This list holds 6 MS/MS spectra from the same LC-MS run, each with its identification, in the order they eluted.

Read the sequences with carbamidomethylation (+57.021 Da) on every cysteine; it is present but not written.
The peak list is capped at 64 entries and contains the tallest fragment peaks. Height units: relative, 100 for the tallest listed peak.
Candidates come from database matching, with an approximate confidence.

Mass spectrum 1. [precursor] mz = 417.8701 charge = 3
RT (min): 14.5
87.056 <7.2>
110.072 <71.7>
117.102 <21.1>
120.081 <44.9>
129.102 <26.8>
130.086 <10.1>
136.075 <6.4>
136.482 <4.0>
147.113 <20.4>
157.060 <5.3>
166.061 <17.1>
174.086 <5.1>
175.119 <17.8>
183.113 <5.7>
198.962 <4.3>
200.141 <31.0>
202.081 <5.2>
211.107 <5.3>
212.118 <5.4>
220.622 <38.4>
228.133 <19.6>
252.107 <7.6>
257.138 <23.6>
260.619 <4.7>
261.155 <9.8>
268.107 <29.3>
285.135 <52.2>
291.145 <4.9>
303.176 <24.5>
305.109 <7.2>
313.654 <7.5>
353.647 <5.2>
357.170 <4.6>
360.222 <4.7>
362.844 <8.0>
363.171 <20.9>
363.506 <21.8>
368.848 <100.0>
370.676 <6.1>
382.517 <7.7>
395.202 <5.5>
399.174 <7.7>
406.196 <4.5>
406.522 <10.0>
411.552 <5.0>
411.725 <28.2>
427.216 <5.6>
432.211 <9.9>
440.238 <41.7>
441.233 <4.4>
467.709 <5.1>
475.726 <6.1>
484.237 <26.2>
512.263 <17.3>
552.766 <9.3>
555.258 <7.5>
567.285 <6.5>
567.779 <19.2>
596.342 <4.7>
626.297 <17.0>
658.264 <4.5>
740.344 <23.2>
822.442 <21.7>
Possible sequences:
#1 FHNLNADHQR | secure
Peak annotations:
87.056 <7.2> = Imm-N
110.072 <71.7> = Imm-H
117.102 <21.1> = ?
120.081 <44.9> = Imm-F
129.102 <26.8> = ?
130.086 <10.1> = ?
136.075 <6.4> = ?
136.482 <4.0> = ?
147.113 <20.4> = ?
157.060 <5.3> = ?
166.061 <17.1> = ?
174.086 <5.1> = ?
175.119 <17.8> = y1
183.113 <5.7> = ?
198.962 <4.3> = ?
200.141 <31.0> = internal NL-CO
202.081 <5.2> = ?
211.107 <5.3> = ?
212.118 <5.4> = ?
220.622 <38.4> = y3^2+
228.133 <19.6> = internal NL
252.107 <7.6> = internal HN
257.138 <23.6> = a2
260.619 <4.7> = ?
261.155 <9.8> = ?
268.107 <29.3> = ?
285.135 <52.2> = b2
291.145 <4.9> = ?
303.176 <24.5> = y2
305.109 <7.2> = ?
313.654 <7.5> = b5^2+
353.647 <5.2> = ?
357.170 <4.6> = ?
360.222 <4.7> = ?
362.844 <8.0> = ?
363.171 <20.9> = ?
363.506 <21.8> = ?
368.848 <100.0> = y9^3+
370.676 <6.1> = y6^2+
382.517 <7.7> = ?
395.202 <5.5> = ?
399.174 <7.7> = b3
406.196 <4.5> = ?
406.522 <10.0> = ?
411.552 <5.0> = ?
411.725 <28.2> = ?
427.216 <5.6> = y7^2+
432.211 <9.9> = ?
440.238 <41.7> = y3
441.233 <4.4> = ?
467.709 <5.1> = ?
475.726 <6.1> = y8-NH3^2+
484.237 <26.2> = y8^2+
512.263 <17.3> = b4
552.766 <9.3> = y9^2+
555.258 <7.5> = y4
567.285 <6.5> = ?
567.779 <19.2> = ?
596.342 <4.7> = ?
626.297 <17.0> = b5
658.264 <4.5> = ?
740.344 <23.2> = y6
822.442 <21.7> = ?

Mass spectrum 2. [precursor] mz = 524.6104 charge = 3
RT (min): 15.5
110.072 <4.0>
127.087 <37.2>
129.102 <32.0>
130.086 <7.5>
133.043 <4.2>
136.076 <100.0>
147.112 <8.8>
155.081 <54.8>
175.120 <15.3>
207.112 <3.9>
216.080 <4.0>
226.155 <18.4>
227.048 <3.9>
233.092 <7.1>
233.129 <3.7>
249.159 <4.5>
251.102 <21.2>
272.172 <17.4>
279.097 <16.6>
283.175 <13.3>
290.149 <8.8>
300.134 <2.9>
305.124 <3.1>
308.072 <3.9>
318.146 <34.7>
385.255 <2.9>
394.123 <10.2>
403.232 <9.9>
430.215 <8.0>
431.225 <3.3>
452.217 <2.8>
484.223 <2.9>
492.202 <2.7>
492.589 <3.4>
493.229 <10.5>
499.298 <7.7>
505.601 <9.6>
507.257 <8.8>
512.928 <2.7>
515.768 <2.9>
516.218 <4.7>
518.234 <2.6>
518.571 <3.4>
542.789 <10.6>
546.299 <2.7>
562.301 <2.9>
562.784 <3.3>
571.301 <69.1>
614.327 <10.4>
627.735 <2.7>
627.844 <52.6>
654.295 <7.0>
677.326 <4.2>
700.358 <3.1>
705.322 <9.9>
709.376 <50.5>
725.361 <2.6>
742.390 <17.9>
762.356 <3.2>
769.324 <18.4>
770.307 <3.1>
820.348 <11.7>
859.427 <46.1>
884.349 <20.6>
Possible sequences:
#1 GPYLGPKPSEENKR | secure
Peak annotations:
110.072 <4.0> = ?
127.087 <37.2> = a2
129.102 <32.0> = ?
130.086 <7.5> = ?
133.043 <4.2> = ?
136.076 <100.0> = Imm-Y
147.112 <8.8> = ?
155.081 <54.8> = b2
175.120 <15.3> = y1
207.112 <3.9> = ?
216.080 <4.0> = ?
226.155 <18.4> = internal PK
227.048 <3.9> = ?
233.092 <7.1> = ?
233.129 <3.7> = ?
249.159 <4.5> = ?
251.102 <21.2> = ?
272.172 <17.4> = ?
279.097 <16.6> = ?
283.175 <13.3> = internal GPK
290.149 <8.8> = a3
300.134 <2.9> = b3-H2O
305.124 <3.1> = ?
308.072 <3.9> = ?
318.146 <34.7> = b3
385.255 <2.9> = ?
394.123 <10.2> = ?
403.232 <9.9> = a4
430.215 <8.0> = y7^2+
431.225 <3.3> = b4
452.217 <2.8> = ?
484.223 <2.9> = ?
492.202 <2.7> = ?
492.589 <3.4> = ?
493.229 <10.5> = ?
499.298 <7.7> = ?
505.601 <9.6> = y13^3+
507.257 <8.8> = ?
512.928 <2.7> = ?
515.768 <2.9> = ?
516.218 <4.7> = ?
518.234 <2.6> = ?
518.571 <3.4> = ?
542.789 <10.6> = y9^2+
546.299 <2.7> = y4
562.301 <2.9> = y10-H2O^2+
562.784 <3.3> = y10-NH3^2+
571.301 <69.1> = y10^2+
614.327 <10.4> = ?
627.735 <2.7> = ?
627.844 <52.6> = y11^2+
654.295 <7.0> = ?
677.326 <4.2> = ?
700.358 <3.1> = ?
705.322 <9.9> = ?
709.376 <50.5> = y12^2+
725.361 <2.6> = ?
742.390 <17.9> = ?
762.356 <3.2> = ?
769.324 <18.4> = ?
770.307 <3.1> = ?
820.348 <11.7> = ?
859.427 <46.1> = y7
884.349 <20.6> = ?
Probably co-isolated: YDDMASAM(+15.99)K (2+), giving 147.112 y1, 279.097 b2, 394.123 b3, 452.217 y4, 654.295 y6, 769.324 y7, 884.349 y8

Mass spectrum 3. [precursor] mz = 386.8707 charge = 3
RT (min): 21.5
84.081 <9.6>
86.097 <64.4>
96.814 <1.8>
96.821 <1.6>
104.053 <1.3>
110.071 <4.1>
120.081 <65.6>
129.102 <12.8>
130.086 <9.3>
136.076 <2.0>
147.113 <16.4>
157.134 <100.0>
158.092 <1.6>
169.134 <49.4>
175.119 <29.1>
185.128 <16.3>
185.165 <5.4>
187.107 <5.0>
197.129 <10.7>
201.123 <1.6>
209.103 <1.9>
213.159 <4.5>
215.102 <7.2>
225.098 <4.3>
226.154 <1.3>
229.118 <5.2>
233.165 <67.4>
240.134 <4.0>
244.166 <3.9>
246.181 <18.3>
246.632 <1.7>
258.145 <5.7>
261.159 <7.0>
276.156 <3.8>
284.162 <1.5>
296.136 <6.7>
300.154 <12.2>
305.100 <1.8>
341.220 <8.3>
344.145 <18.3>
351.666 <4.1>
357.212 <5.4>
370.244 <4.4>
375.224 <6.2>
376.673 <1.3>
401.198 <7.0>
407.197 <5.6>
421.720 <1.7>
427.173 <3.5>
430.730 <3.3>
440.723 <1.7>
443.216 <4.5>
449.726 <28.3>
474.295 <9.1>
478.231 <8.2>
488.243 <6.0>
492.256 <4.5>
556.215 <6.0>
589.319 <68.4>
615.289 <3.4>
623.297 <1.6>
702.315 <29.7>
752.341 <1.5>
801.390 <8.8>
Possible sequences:
#1 FIPVSHAMEK | secure
Peak annotations:
84.081 <9.6> = Imm-K-NH3
86.097 <64.4> = Imm-L/I
96.814 <1.8> = ?
96.821 <1.6> = ?
104.053 <1.3> = Imm-M
110.071 <4.1> = Imm-H
120.081 <65.6> = Imm-F
129.102 <12.8> = y1-H2O
130.086 <9.3> = y1-NH3
136.076 <2.0> = ?
147.113 <16.4> = y1
157.134 <100.0> = ?
158.092 <1.6> = ?
169.134 <49.4> = internal PV-CO
175.119 <29.1> = ?
185.128 <16.3> = ?
185.165 <5.4> = ?
187.107 <5.0> = internal VS
197.129 <10.7> = internal PV
201.123 <1.6> = ?
209.103 <1.9> = internal HA
213.159 <4.5> = ?
215.102 <7.2> = ?
225.098 <4.3> = internal SH
226.154 <1.3> = ?
229.118 <5.2> = ?
233.165 <67.4> = a2
240.134 <4.0> = ?
244.166 <3.9> = ?
246.181 <18.3> = ?
246.632 <1.7> = ?
258.145 <5.7> = y2-H2O
261.159 <7.0> = b2
276.156 <3.8> = y2
284.162 <1.5> = internal PVS
296.136 <6.7> = internal SHA
300.154 <12.2> = y8^3+
305.100 <1.8> = ?
341.220 <8.3> = ?
344.145 <18.3> = ?
351.666 <4.1> = y6^2+
357.212 <5.4> = ?
370.244 <4.4> = ?
375.224 <6.2> = ?
376.673 <1.3> = ?
401.198 <7.0> = y7^2+
407.197 <5.6> = y3
421.720 <1.7> = ?
427.173 <3.5> = internal SHAM
430.730 <3.3> = ?
440.723 <1.7> = y8-H2O^2+
443.216 <4.5> = ?
449.726 <28.3> = y8^2+
474.295 <9.1> = ?
478.231 <8.2> = y4
488.243 <6.0> = ?
492.256 <4.5> = internal PVSHA
556.215 <6.0> = ?
589.319 <68.4> = ?
615.289 <3.4> = y5
623.297 <1.6> = internal PVSHAM
702.315 <29.7> = y6
752.341 <1.5> = ?
801.390 <8.8> = y7

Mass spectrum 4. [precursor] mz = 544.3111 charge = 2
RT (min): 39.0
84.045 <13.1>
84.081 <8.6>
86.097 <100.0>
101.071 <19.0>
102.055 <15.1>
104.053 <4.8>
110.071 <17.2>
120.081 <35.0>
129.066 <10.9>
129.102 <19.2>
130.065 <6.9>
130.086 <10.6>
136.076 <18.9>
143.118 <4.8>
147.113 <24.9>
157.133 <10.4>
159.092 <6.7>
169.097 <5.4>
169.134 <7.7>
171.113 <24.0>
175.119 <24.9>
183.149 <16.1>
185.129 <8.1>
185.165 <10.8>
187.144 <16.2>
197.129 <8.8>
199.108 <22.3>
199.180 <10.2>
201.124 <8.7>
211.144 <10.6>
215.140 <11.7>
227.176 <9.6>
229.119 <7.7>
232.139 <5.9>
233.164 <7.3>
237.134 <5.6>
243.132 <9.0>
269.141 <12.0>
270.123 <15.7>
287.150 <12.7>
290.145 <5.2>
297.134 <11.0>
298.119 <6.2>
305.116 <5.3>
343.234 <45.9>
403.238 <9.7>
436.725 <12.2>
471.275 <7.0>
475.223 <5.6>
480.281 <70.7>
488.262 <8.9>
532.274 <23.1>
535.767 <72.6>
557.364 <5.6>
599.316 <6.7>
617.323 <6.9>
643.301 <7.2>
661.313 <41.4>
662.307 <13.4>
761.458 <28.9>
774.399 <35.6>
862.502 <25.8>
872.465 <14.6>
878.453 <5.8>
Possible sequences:
#1 GAPTGFTIPVK | secure
Peak annotations:
84.045 <13.1> = ?
84.081 <8.6> = Imm-K-NH3
86.097 <100.0> = Imm-L/I
101.071 <19.0> = a2
102.055 <15.1> = ?
104.053 <4.8> = ?
110.071 <17.2> = ?
120.081 <35.0> = Imm-F
129.066 <10.9> = b2
129.102 <19.2> = y1-H2O
130.065 <6.9> = ?
130.086 <10.6> = y1-NH3
136.076 <18.9> = ?
143.118 <4.8> = ?
147.113 <24.9> = y1
157.133 <10.4> = ?
159.092 <6.7> = ?
169.097 <5.4> = ?
169.134 <7.7> = ?
171.113 <24.0> = ?
175.119 <24.9> = ?
183.149 <16.1> = ?
185.129 <8.1> = ?
185.165 <10.8> = ?
187.144 <16.2> = ?
197.129 <8.8> = ?
199.108 <22.3> = ?
199.180 <10.2> = ?
201.124 <8.7> = ?
211.144 <10.6> = ?
215.140 <11.7> = ?
227.176 <9.6> = ?
229.119 <7.7> = ?
232.139 <5.9> = ?
233.164 <7.3> = ?
237.134 <5.6> = ?
243.132 <9.0> = ?
269.141 <12.0> = ?
270.123 <15.7> = ?
287.150 <12.7> = ?
290.145 <5.2> = ?
297.134 <11.0> = ?
298.119 <6.2> = ?
305.116 <5.3> = ?
343.234 <45.9> = y3
403.238 <9.7> = ?
436.725 <12.2> = ?
471.275 <7.0> = y9-H2O^2+
475.223 <5.6> = ?
480.281 <70.7> = y9^2+
488.262 <8.9> = ?
532.274 <23.1> = ?
535.767 <72.6> = ?
557.364 <5.6> = y5
599.316 <6.7> = ?
617.323 <6.9> = ?
643.301 <7.2> = ?
661.313 <41.4> = ?
662.307 <13.4> = ?
761.458 <28.9> = y7
774.399 <35.6> = ?
862.502 <25.8> = y8
872.465 <14.6> = ?
878.453 <5.8> = ?

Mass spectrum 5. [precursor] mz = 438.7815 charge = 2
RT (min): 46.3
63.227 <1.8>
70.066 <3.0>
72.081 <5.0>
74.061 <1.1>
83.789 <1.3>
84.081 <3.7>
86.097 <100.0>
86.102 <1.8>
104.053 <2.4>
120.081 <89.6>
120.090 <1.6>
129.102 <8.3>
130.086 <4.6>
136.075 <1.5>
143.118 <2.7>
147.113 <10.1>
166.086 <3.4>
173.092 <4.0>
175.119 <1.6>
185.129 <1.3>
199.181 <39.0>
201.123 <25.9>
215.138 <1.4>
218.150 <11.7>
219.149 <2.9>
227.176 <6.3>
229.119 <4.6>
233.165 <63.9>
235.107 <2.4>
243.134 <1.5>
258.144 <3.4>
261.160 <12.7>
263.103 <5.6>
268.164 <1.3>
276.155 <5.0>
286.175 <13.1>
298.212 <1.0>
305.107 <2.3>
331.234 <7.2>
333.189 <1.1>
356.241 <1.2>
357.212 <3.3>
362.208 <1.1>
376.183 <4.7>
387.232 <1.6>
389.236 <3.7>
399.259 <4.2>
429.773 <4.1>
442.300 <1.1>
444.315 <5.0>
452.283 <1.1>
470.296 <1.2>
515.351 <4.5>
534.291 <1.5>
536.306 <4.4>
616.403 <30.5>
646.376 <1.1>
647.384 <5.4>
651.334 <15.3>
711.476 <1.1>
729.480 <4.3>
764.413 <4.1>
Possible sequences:
#1 FLTALLAK | secure
Peak annotations:
63.227 <1.8> = ?
70.066 <3.0> = ?
72.081 <5.0> = ?
74.061 <1.1> = Imm-T
83.789 <1.3> = ?
84.081 <3.7> = Imm-K-NH3
86.097 <100.0> = Imm-L/I
86.102 <1.8> = ?
104.053 <2.4> = ?
120.081 <89.6> = Imm-F
120.090 <1.6> = ?
129.102 <8.3> = y1-H2O
130.086 <4.6> = y1-NH3
136.075 <1.5> = ?
143.118 <2.7> = ?
147.113 <10.1> = y1
166.086 <3.4> = ?
173.092 <4.0> = internal TA
175.119 <1.6> = ?
185.129 <1.3> = internal AL
199.181 <39.0> = ?
201.123 <25.9> = y2-NH3
215.138 <1.4> = internal LT
218.150 <11.7> = y2
219.149 <2.9> = ?
227.176 <6.3> = ?
229.119 <4.6> = ?
233.165 <63.9> = a2
235.107 <2.4> = ?
243.134 <1.5> = ?
258.144 <3.4> = ?
261.160 <12.7> = b2
263.103 <5.6> = ?
268.164 <1.3> = internal LTA-H2O
276.155 <5.0> = ?
286.175 <13.1> = internal LTA
298.212 <1.0> = internal ALL
305.107 <2.3> = ?
331.234 <7.2> = y3
333.189 <1.1> = ?
356.241 <1.2> = y7-H2O^2+
357.212 <3.3> = ?
362.208 <1.1> = b3
376.183 <4.7> = ?
387.232 <1.6> = ?
389.236 <3.7> = ?
399.259 <4.2> = internal LTAL
429.773 <4.1> = precursor-H2O^2+
442.300 <1.1> = ?
444.315 <5.0> = y4
452.283 <1.1> = ?
470.296 <1.2> = ?
515.351 <4.5> = y5
534.291 <1.5> = ?
536.306 <4.4> = ?
616.403 <30.5> = y6
646.376 <1.1> = ?
647.384 <5.4> = ?
651.334 <15.3> = ?
711.476 <1.1> = y7-H2O
729.480 <4.3> = y7
764.413 <4.1> = ?
Probably co-isolated: LIDFLEK (2+), giving 227.176 b2, 276.155 y2, 389.236 y3, 536.306 y4, 651.334 y5, 764.413 y6

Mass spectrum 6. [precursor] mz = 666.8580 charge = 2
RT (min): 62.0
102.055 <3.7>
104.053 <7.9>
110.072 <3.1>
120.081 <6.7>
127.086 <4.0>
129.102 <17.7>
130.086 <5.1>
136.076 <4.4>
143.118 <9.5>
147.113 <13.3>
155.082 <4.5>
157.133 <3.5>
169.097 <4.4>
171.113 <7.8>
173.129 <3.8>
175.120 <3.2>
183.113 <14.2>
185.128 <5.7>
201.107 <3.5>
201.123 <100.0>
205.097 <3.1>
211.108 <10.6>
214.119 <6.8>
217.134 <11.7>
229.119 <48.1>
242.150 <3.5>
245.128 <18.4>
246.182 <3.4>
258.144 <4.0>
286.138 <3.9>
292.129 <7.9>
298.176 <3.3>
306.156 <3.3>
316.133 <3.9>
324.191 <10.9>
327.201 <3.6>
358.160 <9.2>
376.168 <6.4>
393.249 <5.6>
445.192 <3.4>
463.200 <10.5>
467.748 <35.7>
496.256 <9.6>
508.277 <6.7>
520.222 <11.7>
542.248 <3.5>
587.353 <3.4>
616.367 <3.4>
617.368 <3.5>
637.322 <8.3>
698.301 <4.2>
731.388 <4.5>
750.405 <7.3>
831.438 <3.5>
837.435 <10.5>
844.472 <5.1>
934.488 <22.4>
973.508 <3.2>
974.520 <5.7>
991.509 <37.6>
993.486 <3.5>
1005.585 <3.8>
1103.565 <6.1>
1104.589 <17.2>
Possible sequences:
#1 EVLGPSLEDFVK | secure
Peak annotations:
102.055 <3.7> = a1
104.053 <7.9> = ?
110.072 <3.1> = ?
120.081 <6.7> = Imm-F
127.086 <4.0> = internal GP-CO
129.102 <17.7> = y1-H2O
130.086 <5.1> = y1-NH3
136.076 <4.4> = ?
143.118 <9.5> = internal LG-CO
147.113 <13.3> = y1
155.082 <4.5> = internal GP
157.133 <3.5> = ?
169.097 <4.4> = ?
171.113 <7.8> = internal LG
173.129 <3.8> = ?
175.120 <3.2> = ?
183.113 <14.2> = ?
185.128 <5.7> = ?
201.107 <3.5> = ?
201.123 <100.0> = a2
205.097 <3.1> = ?
211.108 <10.6> = b2-H2O
214.119 <6.8> = ?
217.134 <11.7> = ?
229.119 <48.1> = b2
242.150 <3.5> = ?
245.128 <18.4> = ?
246.182 <3.4> = y2
258.144 <4.0> = ?
286.138 <3.9> = ?
292.129 <7.9> = ?
298.176 <3.3> = internal PSL
306.156 <3.3> = ?
316.133 <3.9> = ?
324.191 <10.9> = b3-H2O
327.201 <3.6> = ?
358.160 <9.2> = internal LED
376.168 <6.4> = ?
393.249 <5.6> = y3
445.192 <3.4> = internal SLED
463.200 <10.5> = ?
467.748 <35.7> = y8^2+
496.256 <9.6> = y9^2+
508.277 <6.7> = y4
520.222 <11.7> = ?
542.248 <3.5> = internal PSLED
587.353 <3.4> = ?
616.367 <3.4> = ?
617.368 <3.5> = ?
637.322 <8.3> = y5
698.301 <4.2> = ?
731.388 <4.5> = ?
750.405 <7.3> = y6
831.438 <3.5> = ?
837.435 <10.5> = y7
844.472 <5.1> = ?
934.488 <22.4> = y8
973.508 <3.2> = y9-H2O
974.520 <5.7> = ?
991.509 <37.6> = y9
993.486 <3.5> = ?
1005.585 <3.8> = ?
1103.565 <6.1> = ?
1104.589 <17.2> = y10

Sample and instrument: Sample origin: Psylliodes chrysocephalus. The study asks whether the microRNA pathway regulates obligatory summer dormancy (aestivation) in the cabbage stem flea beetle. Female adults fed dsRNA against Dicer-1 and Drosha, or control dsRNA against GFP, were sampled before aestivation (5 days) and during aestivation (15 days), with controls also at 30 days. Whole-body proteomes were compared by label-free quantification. Sample conditions: material: whole body, adult females (pool of 4). Digestion: trypsin. Fragmentation was carried out by HCD, with Q Exactive as the instrument.